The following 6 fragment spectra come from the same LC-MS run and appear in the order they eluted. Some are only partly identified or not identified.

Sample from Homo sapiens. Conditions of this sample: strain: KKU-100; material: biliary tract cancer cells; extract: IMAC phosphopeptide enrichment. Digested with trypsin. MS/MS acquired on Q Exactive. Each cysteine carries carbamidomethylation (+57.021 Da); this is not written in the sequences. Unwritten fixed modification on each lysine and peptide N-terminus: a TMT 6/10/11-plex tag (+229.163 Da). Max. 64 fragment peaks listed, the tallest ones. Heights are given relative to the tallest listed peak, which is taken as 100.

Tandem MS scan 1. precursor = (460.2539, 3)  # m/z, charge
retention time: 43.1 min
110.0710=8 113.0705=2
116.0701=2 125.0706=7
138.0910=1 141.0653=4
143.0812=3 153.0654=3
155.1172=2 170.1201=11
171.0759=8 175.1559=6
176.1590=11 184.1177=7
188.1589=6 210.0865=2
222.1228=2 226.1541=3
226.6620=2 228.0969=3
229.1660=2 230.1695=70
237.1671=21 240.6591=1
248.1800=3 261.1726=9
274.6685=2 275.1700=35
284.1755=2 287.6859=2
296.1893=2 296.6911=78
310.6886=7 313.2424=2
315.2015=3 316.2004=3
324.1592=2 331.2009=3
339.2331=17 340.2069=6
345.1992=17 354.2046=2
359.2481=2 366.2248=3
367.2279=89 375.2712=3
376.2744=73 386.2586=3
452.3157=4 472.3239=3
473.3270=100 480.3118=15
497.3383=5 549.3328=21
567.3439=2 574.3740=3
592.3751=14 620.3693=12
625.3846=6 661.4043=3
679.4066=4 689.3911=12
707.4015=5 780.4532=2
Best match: HLS[+79.9663]ASTPK
Estimated confidence: 0.98
Mods: phosphorylation on S3
Cleavages seen: 7 of 7
Residues whose order the peaks leave open: none
Assigned peaks: imm(H) at 110.0710, b1++ at 184.1177, tag ion at 230.1695, y2++ at 237.1671, b2++ at 240.6591, b3-H3PO4++ at 275.1700, b4-H3PO4++ at 310.6886, b3++ at 324.1592, a1 at 339.2331, b5-H3PO4++ at 354.2046, y1-NH3 at 359.2481, b1 at 367.2279, y1 at 376.2744, a2 at 452.3157, y2 at 473.3270, b2 at 480.3118, b3-H3PO4 at 549.3328, y3 at 574.3740, b4-H3PO4 at 620.3693, y4 at 661.4043, b5-H3PO4 at 707.4015

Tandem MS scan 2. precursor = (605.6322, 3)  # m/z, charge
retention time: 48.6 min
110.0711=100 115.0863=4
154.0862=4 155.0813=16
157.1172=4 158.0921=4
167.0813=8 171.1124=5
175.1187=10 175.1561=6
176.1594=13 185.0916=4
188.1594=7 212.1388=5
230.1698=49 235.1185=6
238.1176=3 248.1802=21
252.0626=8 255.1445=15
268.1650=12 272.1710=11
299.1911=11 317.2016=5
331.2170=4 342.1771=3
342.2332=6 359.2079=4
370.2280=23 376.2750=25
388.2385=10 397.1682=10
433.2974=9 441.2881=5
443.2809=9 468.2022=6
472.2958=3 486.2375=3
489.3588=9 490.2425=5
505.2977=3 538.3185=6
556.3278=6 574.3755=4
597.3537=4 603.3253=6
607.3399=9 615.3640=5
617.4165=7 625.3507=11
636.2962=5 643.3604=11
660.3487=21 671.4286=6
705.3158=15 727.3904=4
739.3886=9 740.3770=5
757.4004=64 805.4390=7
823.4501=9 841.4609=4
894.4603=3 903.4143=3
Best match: S[+79.9663]APASPTHPGLMSPR
Estimated confidence: 0.60
Other candidates: SAPASPT[+79.9663]HPGLMSPR (0.20); SAPAS[+79.9663]PTHPGLMSPR (0.15)
Assigned peaks (first sequence): imm(H) at 110.0711, PG internal at 155.0813, y1-NH3 at 158.0921, SP-H2O internal at 167.0813, GL internal at 171.1124, y1 at 175.1187, SP internal at 185.0916, tag ion at 230.1698, HP internal at 235.1185, y2-NH3 at 255.1445, PGL internal at 268.1650, y2 at 272.1710, y3-NH3 at 342.1771, b2-H3PO4 at 370.2280, b1 at 397.1682, b2 at 468.2022, PGLMS internal at 486.2375, y4 at 490.2425, b4-H3PO4 at 538.3185, y5 at 603.3253, b5-H3PO4 at 625.3507, b4 at 636.2962, y6 at 660.3487, b5-H2O at 705.3158, y7-H2O at 739.3886, y7-NH3 at 740.3770, y7 at 757.4004, b7-H3PO4 at 823.4501, y8 at 894.4603, b7-H2O at 903.4143

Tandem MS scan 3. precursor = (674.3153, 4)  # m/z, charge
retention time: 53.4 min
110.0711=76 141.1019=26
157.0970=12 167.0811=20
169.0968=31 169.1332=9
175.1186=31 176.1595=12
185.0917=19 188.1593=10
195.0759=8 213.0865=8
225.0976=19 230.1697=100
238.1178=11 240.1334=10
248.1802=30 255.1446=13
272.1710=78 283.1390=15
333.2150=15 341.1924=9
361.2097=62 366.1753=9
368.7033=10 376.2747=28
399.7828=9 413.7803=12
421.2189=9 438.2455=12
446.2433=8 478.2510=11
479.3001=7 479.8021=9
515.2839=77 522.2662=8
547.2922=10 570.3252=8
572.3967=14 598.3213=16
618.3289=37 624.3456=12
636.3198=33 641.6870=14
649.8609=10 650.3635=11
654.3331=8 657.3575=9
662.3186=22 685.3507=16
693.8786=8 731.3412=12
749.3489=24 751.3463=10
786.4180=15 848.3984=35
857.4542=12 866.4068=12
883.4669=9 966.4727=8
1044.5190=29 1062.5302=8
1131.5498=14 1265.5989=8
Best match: MPGM[+15.9949]SPANPSLHSPVPDASHS[+79.9663]PR
Estimated confidence: 0.98
Mods: oxidation on M4 and phosphorylation on S21
Cleavages seen: 6 of 22
Residues whose order the peaks leave open: P2-G3, P6-S21
Assigned peaks: imm(H) at 110.0711, PA-CO internal at 141.1019, SP-CO internal at 157.0970, SP-H2O internal at 167.0811, PA internal at 169.0968, y1 at 175.1186, SP internal at 185.0917, PD internal at 213.0865, HS internal at 225.0976, tag ion at 230.1697, y2-NH3 at 255.1446, y2 at 272.1710, PAN internal at 283.1390, a1 at 333.2150, y3-H3PO4 at 341.1924, b1 at 361.2097, HSPV internal at 421.2189, y4-H3PO4 at 478.2510, b3 at 515.2839, PSLHS internal at 522.2662, b4-CH4SO at 598.3213, y6-H3PO4 at 636.3198, b4 at 662.3186, b5-CH4SO at 685.3507, b5-H2O at 731.3412, b5 at 749.3489, y7-H3PO4 at 751.3463, y8-H3PO4 at 848.3984, y10-H3PO4 at 1044.5190, y11-H3PO4 at 1131.5498

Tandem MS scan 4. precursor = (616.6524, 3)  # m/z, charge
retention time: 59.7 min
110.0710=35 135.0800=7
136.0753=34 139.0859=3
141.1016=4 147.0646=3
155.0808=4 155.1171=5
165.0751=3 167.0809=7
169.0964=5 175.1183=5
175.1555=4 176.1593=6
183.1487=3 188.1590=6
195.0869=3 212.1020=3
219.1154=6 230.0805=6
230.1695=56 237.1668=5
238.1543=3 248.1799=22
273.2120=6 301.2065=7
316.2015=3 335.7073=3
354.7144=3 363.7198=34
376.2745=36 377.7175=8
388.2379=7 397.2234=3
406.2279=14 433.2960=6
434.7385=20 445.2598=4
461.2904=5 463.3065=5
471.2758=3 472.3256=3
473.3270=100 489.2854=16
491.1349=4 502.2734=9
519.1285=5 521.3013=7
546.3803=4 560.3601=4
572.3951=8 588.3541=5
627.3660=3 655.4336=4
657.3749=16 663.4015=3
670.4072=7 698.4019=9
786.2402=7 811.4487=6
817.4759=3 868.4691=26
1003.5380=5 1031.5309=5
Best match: ASTVS[+79.9663]PGGYM[+15.9949]VPK
Estimated confidence: 0.99
Mods: phosphorylation on S5 and oxidation on M10
Cleavages seen: 7 of 12
Residues whose order the peaks leave open: S5-M10
Assigned peaks: imm(Y) at 136.0753, PG internal at 155.0808, PGG internal at 212.1020, tag ion at 230.1695, y2++ at 237.1668, a1 at 273.2120, b1 at 301.2065, y1 at 376.2745, b2 at 388.2379, a3 at 461.2904, b3-H2O at 471.2758, y2 at 473.3270, b3 at 489.2854, a4 at 560.3601, y3 at 572.3951, b4 at 588.3541, y4-CH4SO at 655.4336, b5-H3PO4 at 657.3749, b7-H3PO4 at 811.4487, b8-H3PO4 at 868.4691, b9-H3PO4 at 1031.5309

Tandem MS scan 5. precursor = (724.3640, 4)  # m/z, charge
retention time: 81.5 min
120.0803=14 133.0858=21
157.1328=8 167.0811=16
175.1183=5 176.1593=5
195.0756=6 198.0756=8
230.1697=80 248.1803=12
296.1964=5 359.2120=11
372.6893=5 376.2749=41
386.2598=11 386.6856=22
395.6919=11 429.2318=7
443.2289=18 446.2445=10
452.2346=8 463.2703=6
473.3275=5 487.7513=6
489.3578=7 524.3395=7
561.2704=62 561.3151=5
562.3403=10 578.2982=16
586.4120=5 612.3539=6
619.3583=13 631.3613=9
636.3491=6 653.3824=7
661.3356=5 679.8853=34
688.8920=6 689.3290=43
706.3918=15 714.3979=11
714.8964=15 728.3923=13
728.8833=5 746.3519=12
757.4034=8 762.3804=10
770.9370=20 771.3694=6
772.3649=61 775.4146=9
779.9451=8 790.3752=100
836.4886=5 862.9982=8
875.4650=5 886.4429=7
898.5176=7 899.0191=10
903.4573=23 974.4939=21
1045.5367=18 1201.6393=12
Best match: ESDQTLAALLS[+79.9663]PKES[+79.9663]SGGEK
Estimated confidence: 0.98
Mods: phosphorylation on S11 and phosphorylation on S15
Cleavages seen: 12 of 19
Residues whose order the peaks leave open: L9-S15, G18-E19
Assigned peaks: tag ion at 230.1697, b1 at 359.2120, y1 at 376.2749, b2 at 446.2445, b3 at 561.2704, y3 at 562.3403, y4 at 619.3583, y8-H3PO4++ at 631.3613, a4 at 661.3356, y9-H3PO4++ at 679.8853, b4 at 689.3290, y5 at 706.3918, a5 at 762.3804, b5-H2O at 772.3649, y6-H3PO4 at 775.4146, b5 at 790.3752, a6 at 875.4650, b6 at 903.4573, b7 at 974.4939, b8 at 1045.5367

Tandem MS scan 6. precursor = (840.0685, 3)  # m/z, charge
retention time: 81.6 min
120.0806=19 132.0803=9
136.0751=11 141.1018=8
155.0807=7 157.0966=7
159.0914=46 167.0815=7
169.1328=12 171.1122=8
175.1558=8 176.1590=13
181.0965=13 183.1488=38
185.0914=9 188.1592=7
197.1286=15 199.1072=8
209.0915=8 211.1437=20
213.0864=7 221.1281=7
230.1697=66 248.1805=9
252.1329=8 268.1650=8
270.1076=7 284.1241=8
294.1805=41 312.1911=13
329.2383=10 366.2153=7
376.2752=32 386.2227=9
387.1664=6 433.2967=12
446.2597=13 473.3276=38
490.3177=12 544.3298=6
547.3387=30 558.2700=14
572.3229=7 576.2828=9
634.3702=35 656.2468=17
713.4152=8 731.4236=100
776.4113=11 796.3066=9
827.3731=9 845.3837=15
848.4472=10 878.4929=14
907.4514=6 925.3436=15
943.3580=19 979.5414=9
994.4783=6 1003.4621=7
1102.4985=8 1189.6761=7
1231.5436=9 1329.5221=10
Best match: SS[+79.9663]GDGTEWAEPITFPSGGGK
Estimated confidence: 0.75
Other candidates: S[+79.9663]SGDGTEWAEPITFPSGGGK (0.25)
Assigned peaks (first sequence): imm(F) at 120.0806, PS-CO internal at 157.0966, imm(W) at 159.0914, PS-H2O internal at 167.0815, PI-CO internal at 183.1488, PS internal at 185.0914, PI internal at 211.1437, tag ion at 230.1697, PIT-H2O internal at 294.1805, PIT internal at 312.1911, y6++ at 366.2153, y1 at 376.2752, b2-H3PO4 at 386.2227, EWA internal at 387.1664, y2 at 433.2967, y3 at 490.3177, y4 at 547.3387, b4-H3PO4 at 558.2700, y5 at 634.3702, b4 at 656.2468, y6-H2O at 713.4152, y6 at 731.4236, b6-H2O at 796.3066, b7-H3PO4 at 845.3837, y7 at 878.4929, b7-H2O at 925.3436, b7 at 943.3580, y8 at 979.5414, b9-H3PO4 at 1102.4985, y10 at 1189.6761, b10-H3PO4 at 1231.5436, b10 at 1329.5221